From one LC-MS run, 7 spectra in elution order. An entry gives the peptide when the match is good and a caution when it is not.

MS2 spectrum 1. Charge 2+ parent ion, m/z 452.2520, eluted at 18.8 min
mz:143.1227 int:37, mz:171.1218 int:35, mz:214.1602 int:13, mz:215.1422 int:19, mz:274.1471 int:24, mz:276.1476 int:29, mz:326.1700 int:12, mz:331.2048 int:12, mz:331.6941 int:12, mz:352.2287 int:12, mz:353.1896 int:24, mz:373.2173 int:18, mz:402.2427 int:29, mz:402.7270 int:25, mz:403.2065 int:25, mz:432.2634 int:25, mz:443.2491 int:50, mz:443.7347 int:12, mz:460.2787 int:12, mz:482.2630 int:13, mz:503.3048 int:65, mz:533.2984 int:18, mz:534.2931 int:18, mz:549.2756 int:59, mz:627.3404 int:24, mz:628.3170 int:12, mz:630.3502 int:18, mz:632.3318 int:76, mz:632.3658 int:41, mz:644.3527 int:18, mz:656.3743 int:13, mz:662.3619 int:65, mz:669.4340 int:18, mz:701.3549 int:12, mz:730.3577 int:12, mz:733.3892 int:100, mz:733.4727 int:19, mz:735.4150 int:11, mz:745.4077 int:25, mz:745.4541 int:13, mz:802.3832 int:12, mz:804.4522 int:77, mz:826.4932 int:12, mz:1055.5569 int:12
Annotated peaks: a2 143.1227; b2 171.1218; a3 214.1602; y3 274.1471; y6 2+ 331.6941; y4 402.2427; y8 2+ 402.7270; AALM(+15.99) internal 403.2065; p-H2O 2+ 443.2491; p-NH3 2+ 443.7347; y5 549.2756; b6 630.3502; y6-H2O 644.3527; y6 662.3619; y7 733.3892; y8 804.4522
What it could be:
- VAALM(+15.99)KPSA | 90%

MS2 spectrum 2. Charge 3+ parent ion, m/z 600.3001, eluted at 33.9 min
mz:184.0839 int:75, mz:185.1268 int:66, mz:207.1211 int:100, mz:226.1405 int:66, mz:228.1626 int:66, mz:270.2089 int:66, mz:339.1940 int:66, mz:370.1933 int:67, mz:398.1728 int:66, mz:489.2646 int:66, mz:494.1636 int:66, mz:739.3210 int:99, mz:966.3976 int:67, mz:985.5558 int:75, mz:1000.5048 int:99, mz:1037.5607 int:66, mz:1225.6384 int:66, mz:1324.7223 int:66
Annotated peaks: nothing assigned
What it could be: unidentified

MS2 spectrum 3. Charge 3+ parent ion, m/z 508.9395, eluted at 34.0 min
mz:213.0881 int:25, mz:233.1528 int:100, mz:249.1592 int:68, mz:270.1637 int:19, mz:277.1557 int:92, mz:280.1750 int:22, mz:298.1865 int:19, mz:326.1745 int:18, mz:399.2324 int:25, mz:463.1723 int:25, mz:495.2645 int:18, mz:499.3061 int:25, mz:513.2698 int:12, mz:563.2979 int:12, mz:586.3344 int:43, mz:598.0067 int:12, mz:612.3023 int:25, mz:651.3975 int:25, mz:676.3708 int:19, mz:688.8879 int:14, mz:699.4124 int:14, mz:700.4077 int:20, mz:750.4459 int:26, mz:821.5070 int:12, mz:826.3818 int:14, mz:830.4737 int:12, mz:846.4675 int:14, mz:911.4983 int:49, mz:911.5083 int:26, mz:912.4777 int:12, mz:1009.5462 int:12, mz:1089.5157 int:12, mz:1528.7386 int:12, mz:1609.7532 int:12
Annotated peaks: PDL internal 326.1745; PTVT internal 399.2324; b5-H2O 495.2645; y4 499.3061; b5 513.2698; y5 586.3344; y6 699.4124; b8 826.3818; y8 911.4983
What it could be:
- TNPTVTPDLSINPR | 90%

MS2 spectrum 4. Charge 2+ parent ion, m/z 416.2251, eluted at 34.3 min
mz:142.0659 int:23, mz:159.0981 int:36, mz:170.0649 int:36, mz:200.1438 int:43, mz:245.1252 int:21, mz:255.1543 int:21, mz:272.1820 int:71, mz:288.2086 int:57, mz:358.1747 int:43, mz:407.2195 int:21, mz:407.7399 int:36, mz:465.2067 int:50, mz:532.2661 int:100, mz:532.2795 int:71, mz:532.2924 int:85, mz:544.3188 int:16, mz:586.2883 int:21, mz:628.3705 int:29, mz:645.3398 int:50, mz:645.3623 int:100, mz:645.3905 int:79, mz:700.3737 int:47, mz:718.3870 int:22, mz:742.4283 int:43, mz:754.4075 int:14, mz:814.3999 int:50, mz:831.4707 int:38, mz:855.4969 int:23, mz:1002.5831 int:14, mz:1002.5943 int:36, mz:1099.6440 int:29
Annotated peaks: nothing assigned
What it could be: none found

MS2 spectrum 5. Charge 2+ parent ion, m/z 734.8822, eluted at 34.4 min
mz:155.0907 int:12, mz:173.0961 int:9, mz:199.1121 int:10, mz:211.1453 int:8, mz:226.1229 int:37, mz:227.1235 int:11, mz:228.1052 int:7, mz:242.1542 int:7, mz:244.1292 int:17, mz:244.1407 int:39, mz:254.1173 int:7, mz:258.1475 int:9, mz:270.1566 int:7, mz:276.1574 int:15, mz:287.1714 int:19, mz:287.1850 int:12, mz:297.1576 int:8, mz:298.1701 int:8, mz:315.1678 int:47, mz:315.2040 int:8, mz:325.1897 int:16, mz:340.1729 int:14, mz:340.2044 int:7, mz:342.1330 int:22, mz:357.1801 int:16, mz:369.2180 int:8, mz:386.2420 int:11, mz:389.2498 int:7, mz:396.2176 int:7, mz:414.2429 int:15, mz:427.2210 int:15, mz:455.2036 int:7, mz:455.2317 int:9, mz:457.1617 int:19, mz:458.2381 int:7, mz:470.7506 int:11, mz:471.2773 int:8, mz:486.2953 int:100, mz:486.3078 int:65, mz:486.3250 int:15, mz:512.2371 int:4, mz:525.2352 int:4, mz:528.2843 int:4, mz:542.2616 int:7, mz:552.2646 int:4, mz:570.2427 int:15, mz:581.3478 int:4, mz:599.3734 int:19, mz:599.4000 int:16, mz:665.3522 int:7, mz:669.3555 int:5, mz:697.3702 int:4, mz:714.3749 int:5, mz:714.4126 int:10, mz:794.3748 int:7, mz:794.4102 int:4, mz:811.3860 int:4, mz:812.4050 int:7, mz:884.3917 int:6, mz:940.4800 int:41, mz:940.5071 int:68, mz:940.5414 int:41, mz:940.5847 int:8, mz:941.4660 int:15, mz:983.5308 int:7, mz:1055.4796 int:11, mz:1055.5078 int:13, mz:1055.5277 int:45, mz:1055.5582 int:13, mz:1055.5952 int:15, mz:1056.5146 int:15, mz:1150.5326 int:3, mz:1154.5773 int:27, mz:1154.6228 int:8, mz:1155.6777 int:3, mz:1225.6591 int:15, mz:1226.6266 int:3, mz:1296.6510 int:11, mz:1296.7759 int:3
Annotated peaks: b2-H2O 226.1229; b2-NH3 227.1235; b2 244.1407; b4-H2O 340.1729; y5 471.2773; b6 528.2843; b12 941.4660; b14 1055.5078; y16 1225.6591
What it could be:
- RSGGGIGGGGGQGGGLPK | 55%
- KDAVAYPRYEEK | 15%
- something unlisted | 30%
More than one peptide fits the precursor and some of the fragments.

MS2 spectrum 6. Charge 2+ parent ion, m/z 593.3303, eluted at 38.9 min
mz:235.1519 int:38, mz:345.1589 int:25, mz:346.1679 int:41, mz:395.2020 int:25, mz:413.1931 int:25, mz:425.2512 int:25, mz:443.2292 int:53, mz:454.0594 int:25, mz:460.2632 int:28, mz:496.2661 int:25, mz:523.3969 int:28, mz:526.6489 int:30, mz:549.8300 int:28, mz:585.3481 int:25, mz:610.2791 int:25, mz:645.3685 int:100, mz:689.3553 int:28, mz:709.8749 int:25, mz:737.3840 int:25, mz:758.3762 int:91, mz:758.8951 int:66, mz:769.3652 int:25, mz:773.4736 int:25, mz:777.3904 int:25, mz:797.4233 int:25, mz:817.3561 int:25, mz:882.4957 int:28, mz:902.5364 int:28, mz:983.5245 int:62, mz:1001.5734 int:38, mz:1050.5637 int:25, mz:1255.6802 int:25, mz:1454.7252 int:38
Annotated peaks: nothing assigned
What it could be: no peptide assigned

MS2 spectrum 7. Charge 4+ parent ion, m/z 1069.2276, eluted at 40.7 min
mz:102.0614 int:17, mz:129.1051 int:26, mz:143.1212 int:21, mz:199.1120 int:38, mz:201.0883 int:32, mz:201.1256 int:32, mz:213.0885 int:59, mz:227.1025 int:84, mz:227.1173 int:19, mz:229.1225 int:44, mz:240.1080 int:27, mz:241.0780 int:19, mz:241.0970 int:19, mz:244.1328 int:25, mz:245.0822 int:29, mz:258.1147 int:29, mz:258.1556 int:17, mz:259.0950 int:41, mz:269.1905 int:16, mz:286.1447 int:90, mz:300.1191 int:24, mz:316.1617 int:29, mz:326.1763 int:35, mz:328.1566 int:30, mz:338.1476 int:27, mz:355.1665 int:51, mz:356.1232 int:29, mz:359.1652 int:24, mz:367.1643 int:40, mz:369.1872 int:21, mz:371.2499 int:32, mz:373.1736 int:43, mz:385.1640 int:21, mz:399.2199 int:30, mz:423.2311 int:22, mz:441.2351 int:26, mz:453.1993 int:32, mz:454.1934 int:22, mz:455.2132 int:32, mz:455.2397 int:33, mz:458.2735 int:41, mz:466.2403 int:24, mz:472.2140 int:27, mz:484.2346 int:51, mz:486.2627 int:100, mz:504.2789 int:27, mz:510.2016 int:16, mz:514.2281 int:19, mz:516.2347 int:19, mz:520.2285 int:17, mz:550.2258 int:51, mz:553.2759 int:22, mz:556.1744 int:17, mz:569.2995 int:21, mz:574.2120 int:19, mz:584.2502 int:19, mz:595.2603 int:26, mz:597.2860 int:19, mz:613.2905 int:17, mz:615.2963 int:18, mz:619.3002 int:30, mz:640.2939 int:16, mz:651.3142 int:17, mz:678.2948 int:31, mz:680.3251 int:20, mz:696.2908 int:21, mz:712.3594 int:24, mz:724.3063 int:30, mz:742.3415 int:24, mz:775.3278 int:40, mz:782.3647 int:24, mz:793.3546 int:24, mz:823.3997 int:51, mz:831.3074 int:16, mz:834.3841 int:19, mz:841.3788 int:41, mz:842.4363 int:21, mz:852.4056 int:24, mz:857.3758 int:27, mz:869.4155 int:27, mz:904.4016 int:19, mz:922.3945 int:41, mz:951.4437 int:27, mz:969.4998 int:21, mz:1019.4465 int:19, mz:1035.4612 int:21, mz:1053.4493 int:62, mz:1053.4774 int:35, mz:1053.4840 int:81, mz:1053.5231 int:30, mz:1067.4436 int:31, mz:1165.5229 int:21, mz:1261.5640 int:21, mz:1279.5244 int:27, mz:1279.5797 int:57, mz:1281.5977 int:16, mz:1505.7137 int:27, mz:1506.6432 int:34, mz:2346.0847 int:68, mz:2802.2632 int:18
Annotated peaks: a2 143.1212; b3 286.1447; SPD internal 300.1191; PEV internal 326.1763; EQP internal 355.1665; DKD internal 359.1652; KDE internal 373.1736; b4 399.2199; EPEP internal 453.1993; PEVE internal 455.2132; a5 458.2735; b5 486.2627; y4 504.2789; EEKE internal 516.2347; PSSYD internal 550.2258; PDATVE internal 613.2905; y5 619.3002; y11 2+ 640.2939; b7-H2O 680.3251; y12-NH3 2+ 696.2908; PEVEEK internal 712.3594; y6 782.3647; b9-H2O 852.4056; y7 869.4155; b10 969.4998; y9-H2O 1035.4612; y9 1053.4774; y10-NH3 1165.5229; y11-H2O 1261.5640; y11 1279.5797; y20 2346.0847
What it could be:
- GLDLSPDATVEEDEAEEQPEVEEKEPEPEPSSYDKDEL | 90%

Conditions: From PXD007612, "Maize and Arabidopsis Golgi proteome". Species listed for the study: Arabidopsis thaliana and Zea mays. The proteins had been digested by trypsin. Data acquired on TripleTOF 5600.